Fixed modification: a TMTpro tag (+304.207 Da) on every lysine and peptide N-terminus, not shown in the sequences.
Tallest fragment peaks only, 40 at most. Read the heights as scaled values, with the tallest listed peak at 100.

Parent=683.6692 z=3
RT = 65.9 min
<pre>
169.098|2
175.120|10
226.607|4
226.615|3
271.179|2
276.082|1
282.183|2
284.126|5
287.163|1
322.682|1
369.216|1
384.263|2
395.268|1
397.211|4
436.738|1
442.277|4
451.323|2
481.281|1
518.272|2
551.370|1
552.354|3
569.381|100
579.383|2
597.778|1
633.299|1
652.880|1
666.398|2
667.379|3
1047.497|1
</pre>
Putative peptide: HMALDMGNEIDTQNR - 0.90
Mods: only the fixed ones | Theoretical neutral mass: 2047.9740 Da | Cleavages seen: 7 of 14 | Taxon: Mus musculus | Precursor neutral mass: 2047.986 Da
Annotated peaks: y1 175.120 | b1 442.277 | y4 518.272 | b3(2+) 322.682 | y5 633.299 | b5(2+) 436.738 | b2(2+) 287.163

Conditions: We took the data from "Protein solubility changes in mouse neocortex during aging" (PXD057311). The sample was prepared from Mus musculus. The study examines how protein solubility changes in mouse neocortex during aging, profiling the insoluble proteome (insolubilome) as a readout of proteostasis. Neocortex tissue fractions from mice of different ages were labelled with 18-plex TMT, pooled and fractionated, so every run contains all conditions. Recorded for this sample: run type: fraction series; material: neocortex; fraction: basic pH fraction 54. Digested with trypsin. The instrument in this experiment was Orbitrap Exploris 480; ions were fragmented by HCD.